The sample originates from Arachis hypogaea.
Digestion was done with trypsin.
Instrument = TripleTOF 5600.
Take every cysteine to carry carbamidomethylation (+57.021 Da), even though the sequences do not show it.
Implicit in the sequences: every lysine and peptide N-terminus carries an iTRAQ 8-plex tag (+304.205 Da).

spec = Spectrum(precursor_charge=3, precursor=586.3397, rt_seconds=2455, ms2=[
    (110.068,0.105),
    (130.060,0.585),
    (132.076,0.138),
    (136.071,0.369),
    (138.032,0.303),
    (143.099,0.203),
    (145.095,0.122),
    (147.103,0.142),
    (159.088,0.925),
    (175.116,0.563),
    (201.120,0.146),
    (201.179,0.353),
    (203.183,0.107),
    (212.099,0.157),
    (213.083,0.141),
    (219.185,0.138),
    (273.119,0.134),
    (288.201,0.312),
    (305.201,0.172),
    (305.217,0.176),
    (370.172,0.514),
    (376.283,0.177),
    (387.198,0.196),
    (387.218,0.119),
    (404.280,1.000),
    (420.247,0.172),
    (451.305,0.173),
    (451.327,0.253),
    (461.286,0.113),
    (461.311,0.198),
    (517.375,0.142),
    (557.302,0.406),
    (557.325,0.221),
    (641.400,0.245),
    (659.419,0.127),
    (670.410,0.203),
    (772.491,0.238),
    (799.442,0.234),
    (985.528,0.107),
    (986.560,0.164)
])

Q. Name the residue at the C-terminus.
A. Arginine (R).

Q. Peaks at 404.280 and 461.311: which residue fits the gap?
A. The separation is 57.031, consistent with glycine (G) at residue mass 57.021.

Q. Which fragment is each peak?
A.
175.116  y1 +R
387.198  y3 +PD
557.302  y5 +GI
799.442  y7 +EI
985.528  y8 +W
404.280  b1 +V
461.311  b2 +G
772.491  b5 +PTL
273.119  y2-NH3
370.172  y3-NH3
641.400  b4-H2O
376.283  a1

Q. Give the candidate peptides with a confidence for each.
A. VGPTLWEIGIPDR
How sure: 99%
Runners-up: none

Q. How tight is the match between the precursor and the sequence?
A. Referenced to the computed m/z of 586.3348, the error is +8.3 ppm.

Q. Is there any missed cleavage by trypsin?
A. It has none.